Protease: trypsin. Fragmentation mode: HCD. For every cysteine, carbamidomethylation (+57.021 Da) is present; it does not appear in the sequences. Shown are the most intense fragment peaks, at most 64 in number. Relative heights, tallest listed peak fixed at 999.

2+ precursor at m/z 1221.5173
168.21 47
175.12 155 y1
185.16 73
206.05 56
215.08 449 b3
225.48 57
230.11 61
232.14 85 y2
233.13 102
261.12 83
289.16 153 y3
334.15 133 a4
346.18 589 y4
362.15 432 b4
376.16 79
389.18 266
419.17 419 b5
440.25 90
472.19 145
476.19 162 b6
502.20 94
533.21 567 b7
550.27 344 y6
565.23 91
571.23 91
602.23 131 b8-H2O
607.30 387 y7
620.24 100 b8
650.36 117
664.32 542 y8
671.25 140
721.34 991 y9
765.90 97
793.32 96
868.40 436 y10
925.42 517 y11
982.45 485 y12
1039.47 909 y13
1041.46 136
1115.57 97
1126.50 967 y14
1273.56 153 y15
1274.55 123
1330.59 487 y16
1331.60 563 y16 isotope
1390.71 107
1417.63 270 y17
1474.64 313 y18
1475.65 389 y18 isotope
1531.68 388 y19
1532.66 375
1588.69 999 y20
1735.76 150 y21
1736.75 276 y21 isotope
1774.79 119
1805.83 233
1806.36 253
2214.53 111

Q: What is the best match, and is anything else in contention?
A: (+43.01)-GGGFGGGSSFGGGSGFSGGGFGGGGFGGGR [0.99]

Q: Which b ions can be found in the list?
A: b3, b4, b5, b6, b7 and b8.